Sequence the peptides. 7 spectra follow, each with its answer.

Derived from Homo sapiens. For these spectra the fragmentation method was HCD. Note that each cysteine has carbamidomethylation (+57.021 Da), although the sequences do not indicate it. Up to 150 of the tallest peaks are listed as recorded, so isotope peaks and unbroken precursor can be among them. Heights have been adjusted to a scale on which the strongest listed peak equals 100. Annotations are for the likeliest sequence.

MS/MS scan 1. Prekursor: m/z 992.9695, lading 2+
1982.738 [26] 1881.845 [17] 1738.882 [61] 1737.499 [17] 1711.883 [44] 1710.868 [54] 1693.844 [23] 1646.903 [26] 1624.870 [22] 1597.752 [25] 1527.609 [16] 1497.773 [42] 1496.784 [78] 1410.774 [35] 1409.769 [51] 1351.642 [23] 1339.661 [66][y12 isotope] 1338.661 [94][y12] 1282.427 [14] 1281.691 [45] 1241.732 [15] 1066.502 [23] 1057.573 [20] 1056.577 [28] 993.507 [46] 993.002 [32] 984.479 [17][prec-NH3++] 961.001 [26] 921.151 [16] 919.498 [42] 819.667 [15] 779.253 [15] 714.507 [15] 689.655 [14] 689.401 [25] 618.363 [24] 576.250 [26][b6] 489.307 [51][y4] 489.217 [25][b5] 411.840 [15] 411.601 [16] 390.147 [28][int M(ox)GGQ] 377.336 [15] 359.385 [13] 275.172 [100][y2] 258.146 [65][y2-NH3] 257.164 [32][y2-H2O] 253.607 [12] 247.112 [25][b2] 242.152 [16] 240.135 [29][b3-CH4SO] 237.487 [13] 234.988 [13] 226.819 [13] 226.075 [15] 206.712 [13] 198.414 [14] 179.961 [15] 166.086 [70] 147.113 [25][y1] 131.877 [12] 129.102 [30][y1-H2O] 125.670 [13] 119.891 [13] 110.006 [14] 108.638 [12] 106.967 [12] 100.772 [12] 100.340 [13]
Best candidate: VM(ox)GGQSAGPQHTEAETIQK (90%)
Formula: C81H133N25O31S
Theoretical neutral mass: 1983.9320 Da
Precursor error: -3.8 ppm
Matched intensity: 32%
Protein match: General vesicular transport factor p115 (USO1, O60763)
Species: Homo sapiens
Neutral mass: 1983.924 Da

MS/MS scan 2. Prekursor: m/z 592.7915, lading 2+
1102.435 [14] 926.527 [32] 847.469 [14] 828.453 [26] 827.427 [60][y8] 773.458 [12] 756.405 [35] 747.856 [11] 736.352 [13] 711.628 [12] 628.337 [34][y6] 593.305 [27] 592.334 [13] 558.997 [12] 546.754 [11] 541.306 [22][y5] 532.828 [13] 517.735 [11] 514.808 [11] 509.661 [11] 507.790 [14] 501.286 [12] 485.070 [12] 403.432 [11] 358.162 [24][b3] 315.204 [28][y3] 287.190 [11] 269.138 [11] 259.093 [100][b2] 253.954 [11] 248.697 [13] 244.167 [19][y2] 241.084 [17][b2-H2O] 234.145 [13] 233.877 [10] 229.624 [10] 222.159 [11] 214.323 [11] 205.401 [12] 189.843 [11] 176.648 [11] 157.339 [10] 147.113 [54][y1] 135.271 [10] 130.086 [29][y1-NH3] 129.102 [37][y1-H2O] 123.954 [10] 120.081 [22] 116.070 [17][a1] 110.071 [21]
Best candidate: (ac)-TDVAQSPEAPK (99%)
Formula: C50H81N13O20
Theoretical neutral mass: 1183.5721 Da
Precursor error: -3.1 ppm
Matched intensity: 45%
Protein match: Ribosome-binding protein 1 (RRBP1, Q9P2E9)
Species: Homo sapiens
Neutral mass: 1183.568 Da

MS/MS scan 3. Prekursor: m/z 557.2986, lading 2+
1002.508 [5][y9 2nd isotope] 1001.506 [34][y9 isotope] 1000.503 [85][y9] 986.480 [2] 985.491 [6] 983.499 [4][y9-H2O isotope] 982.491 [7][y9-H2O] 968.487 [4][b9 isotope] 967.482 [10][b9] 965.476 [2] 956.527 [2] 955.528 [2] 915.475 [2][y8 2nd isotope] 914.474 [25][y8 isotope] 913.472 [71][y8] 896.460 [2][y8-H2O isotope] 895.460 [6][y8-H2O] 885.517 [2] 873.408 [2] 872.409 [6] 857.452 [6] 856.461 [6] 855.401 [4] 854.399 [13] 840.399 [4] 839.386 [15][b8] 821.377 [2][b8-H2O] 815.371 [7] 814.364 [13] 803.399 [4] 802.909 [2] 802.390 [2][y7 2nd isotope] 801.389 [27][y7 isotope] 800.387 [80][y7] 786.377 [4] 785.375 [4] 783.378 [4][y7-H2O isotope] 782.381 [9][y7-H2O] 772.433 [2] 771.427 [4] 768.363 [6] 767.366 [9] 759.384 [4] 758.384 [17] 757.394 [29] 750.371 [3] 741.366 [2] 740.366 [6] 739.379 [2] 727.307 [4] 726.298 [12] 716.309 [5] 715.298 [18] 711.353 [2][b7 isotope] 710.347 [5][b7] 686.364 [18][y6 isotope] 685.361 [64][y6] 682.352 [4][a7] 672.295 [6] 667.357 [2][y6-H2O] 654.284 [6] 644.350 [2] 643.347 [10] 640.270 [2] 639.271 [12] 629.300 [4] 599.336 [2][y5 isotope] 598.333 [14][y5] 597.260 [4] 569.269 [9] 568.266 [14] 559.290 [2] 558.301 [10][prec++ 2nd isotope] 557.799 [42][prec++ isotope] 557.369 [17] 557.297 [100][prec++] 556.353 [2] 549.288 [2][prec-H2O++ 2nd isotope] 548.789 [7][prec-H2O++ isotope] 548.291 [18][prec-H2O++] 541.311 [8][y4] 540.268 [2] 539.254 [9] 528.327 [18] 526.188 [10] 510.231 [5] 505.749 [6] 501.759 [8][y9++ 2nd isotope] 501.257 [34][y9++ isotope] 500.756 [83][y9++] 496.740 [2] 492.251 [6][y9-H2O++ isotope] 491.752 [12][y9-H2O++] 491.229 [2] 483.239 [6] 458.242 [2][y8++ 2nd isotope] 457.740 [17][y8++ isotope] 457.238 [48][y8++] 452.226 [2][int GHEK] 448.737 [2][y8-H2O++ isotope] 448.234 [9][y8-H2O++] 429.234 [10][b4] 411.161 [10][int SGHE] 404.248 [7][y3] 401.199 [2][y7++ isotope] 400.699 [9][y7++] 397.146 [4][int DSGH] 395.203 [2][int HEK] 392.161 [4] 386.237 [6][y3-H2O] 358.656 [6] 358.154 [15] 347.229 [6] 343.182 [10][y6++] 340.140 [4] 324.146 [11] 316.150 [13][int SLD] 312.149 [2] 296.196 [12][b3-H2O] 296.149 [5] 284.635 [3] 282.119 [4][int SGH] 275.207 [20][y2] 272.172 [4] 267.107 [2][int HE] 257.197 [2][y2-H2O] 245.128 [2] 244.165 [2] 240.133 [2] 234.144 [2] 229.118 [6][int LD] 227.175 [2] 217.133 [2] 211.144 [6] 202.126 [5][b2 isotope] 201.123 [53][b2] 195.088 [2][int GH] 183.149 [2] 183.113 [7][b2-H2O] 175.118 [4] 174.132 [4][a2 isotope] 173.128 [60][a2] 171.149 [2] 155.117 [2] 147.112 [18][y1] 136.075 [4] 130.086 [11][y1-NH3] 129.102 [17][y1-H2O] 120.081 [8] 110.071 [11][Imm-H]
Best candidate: ISLDSGHEKK (99%)
Formula: C47H80N14O17
Theoretical neutral mass: 1112.5826 Da
Precursor error: +0.1 ppm
Matched intensity: 73%
Neutral mass: 1112.583 Da

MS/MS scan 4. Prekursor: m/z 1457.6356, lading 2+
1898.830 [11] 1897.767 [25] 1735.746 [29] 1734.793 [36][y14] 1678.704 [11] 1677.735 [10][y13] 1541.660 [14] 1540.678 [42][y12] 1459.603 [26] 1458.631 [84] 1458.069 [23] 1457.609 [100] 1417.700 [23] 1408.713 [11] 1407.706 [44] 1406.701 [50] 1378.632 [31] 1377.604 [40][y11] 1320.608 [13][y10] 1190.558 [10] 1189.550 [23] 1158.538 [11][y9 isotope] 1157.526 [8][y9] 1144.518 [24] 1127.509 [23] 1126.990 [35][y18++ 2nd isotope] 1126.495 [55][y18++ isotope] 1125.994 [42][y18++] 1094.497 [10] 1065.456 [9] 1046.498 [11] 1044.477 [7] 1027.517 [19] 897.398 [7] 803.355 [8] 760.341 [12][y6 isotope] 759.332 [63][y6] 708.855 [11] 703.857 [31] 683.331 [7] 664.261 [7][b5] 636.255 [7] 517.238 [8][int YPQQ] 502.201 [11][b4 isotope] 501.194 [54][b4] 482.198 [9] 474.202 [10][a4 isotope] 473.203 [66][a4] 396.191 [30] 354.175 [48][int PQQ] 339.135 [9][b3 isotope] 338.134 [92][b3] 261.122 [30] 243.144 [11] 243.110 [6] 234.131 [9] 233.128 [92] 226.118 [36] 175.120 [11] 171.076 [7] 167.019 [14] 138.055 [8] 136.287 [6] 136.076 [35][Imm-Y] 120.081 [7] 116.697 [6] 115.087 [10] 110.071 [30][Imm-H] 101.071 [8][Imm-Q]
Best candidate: (pyro)-QEPYYPQQYGHYGYNQRPPYGYY (90%)
Formula: C139H172N32O39
Theoretical neutral mass: 2913.2459 Da
Precursor error: +3.7 ppm
Matched intensity: 43%
Neutral mass: 2913.257 Da

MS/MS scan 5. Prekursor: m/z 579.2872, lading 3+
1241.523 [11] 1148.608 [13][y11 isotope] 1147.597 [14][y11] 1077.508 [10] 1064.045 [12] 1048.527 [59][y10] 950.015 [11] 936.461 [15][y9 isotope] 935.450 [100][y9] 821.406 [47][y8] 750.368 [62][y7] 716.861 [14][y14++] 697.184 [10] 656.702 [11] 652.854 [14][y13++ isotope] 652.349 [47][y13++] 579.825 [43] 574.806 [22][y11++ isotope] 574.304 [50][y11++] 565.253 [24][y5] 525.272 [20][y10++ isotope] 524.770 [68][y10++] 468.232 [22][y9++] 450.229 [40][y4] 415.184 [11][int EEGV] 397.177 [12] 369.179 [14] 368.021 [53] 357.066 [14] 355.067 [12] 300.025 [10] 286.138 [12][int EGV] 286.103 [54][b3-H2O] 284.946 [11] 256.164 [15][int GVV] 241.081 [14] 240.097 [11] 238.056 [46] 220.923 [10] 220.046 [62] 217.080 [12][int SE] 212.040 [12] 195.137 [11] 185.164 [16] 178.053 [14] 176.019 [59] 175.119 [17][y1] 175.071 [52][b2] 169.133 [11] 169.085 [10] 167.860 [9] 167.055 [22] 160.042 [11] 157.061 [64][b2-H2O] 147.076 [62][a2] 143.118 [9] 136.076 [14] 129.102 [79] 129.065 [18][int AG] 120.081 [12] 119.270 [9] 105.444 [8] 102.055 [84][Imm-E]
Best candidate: SSEEGVVINAGKDSTSR (99%)
Formula: C69H118N22O30
Theoretical neutral mass: 1734.8384 Da
Precursor error: +0.8 ppm
Matched intensity: 60%
Protein match: Protein MENT (MENT, Q9BUN1)
Species: Homo sapiens
Neutral mass: 1734.840 Da

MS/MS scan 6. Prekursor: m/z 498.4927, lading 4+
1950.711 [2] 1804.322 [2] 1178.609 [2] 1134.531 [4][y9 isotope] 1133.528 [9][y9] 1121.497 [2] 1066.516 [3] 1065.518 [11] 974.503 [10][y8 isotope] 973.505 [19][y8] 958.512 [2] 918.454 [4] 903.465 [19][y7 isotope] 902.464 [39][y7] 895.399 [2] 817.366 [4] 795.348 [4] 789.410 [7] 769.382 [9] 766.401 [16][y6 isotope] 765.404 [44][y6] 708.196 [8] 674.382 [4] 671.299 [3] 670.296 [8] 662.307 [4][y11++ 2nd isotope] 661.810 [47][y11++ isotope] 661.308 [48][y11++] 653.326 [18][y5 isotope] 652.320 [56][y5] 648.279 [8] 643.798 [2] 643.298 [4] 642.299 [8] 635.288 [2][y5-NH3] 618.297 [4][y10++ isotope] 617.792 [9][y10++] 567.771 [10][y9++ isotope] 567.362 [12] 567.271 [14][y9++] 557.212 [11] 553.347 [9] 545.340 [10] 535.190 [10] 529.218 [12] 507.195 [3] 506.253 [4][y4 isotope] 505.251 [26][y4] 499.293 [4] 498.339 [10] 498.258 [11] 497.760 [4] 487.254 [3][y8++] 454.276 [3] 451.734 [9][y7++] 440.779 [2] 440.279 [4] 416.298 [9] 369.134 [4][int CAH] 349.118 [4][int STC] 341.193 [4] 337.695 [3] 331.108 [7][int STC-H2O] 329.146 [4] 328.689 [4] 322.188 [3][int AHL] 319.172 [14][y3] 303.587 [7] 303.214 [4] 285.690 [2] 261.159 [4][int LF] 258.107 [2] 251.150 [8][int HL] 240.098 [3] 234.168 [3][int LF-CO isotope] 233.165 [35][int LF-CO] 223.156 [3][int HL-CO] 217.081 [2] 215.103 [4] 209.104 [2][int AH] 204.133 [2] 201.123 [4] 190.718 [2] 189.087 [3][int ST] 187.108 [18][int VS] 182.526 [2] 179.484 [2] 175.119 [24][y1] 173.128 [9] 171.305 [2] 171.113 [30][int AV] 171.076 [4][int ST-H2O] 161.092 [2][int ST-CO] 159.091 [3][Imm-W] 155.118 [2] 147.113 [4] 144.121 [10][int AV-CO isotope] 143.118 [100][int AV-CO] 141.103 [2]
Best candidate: (carb)-DQGRAVSTCAHLFWSGR (90%)
Formula: C84H127N29O26S
Theoretical neutral mass: 1989.9228 Da
Precursor error: +9.5 ppm
Matched intensity: 71%
Protein match: Vacuolar protein sorting-associated protein 35 (VPS35, Q96QK1)
Species: Homo sapiens
Neutral mass: 1989.942 Da

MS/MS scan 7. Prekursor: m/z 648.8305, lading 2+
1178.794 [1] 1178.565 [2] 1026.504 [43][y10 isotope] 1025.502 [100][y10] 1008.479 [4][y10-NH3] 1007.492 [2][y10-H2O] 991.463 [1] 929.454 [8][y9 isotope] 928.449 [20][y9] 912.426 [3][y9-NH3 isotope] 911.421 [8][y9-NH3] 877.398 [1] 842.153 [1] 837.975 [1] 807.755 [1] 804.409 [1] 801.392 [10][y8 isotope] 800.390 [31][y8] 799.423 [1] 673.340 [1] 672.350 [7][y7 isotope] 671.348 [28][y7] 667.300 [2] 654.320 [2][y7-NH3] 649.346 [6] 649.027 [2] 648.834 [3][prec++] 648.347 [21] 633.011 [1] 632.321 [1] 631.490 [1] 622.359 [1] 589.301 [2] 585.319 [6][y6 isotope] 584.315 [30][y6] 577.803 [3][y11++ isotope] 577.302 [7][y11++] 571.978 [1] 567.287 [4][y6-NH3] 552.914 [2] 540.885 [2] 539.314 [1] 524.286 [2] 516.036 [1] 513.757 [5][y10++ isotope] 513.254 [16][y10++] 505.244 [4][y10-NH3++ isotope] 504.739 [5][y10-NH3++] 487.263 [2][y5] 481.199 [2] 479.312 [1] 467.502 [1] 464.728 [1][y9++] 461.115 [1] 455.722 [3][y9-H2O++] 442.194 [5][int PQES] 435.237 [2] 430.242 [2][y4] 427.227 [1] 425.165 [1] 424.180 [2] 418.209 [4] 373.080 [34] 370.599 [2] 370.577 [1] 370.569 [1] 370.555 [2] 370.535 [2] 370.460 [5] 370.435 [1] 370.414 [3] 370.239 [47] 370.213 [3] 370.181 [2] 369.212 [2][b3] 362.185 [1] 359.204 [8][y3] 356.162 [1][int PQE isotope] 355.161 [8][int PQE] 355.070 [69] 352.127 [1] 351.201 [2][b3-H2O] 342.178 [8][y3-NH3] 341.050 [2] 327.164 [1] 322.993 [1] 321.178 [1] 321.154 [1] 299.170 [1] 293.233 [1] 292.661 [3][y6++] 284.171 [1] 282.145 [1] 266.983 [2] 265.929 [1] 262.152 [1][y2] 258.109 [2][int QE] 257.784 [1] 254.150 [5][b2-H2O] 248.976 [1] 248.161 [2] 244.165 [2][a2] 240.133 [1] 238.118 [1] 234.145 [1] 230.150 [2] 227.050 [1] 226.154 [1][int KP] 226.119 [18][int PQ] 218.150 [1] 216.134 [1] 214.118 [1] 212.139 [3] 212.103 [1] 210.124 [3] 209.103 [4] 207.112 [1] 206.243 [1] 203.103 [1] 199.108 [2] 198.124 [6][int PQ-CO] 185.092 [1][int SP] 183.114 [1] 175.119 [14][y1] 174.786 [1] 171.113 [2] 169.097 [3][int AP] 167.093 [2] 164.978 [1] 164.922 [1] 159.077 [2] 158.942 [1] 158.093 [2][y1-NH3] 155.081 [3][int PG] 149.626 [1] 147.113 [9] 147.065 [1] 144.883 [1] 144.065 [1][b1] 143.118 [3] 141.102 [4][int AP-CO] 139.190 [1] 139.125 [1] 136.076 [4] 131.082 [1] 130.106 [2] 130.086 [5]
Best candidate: (ac)-TKPQESPGAPSR (99%)
Formula: C54H89N17O20
Theoretical neutral mass: 1295.6470 Da
Precursor error: -0.4 ppm
Matched intensity: 58%
Protein match: Protein FAM162A (FAM162A, Q96A26)
Species: Homo sapiens
Neutral mass: 1295.646 Da